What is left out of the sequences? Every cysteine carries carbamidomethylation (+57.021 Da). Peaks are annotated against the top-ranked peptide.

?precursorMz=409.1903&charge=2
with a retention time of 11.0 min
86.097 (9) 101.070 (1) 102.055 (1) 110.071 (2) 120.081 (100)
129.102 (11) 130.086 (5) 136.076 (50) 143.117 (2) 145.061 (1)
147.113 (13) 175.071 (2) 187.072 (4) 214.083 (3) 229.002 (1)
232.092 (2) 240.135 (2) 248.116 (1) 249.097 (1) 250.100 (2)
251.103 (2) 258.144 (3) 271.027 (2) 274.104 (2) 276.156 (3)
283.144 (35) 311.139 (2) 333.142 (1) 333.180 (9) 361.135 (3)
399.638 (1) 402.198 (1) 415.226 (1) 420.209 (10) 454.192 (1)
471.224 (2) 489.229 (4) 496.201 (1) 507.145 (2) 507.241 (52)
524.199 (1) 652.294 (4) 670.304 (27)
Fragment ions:
147.113  y1 +K
276.156  y2 +E
333.180  y3 +G
420.209  y4 +S
507.241  y5 +S
670.304  y6 +Y
311.139  b2 +FY
129.102  y1-H2O
130.086  y1-NH3
258.144  y2-H2O
402.198  y4-H2O
489.229  y5-H2O
652.294  y6-H2O
283.144  a2
145.061  SG internal
175.071  SS internal
187.072  GE internal
214.083  SSG-H2O internal
232.092  SSG internal
251.103  YS internal
274.104  SGE internal
361.135  SSGE internal
102.055  immonium E
120.081  immonium F
136.076  immonium Y
Interpretation: FYSSGEK [0.99]
Mods: none | Chemical formula: C37H52N8O13 | Theoretical neutral mass: 816.3654 Da | Share of listed intensity explained: 91% | Bond coverage: 6 of 6 | Specificity: one end was not made by the enzyme | Stretches of unproven order: none

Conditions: Organism: Homo sapiens. Sample conditions: treatment: GSK3 beta + SAPK4 (MAPK13) + CK1 delta kinases. Enzyme: trypsin. Fragmentation: HCD; instrument: Orbitrap Exploris 480.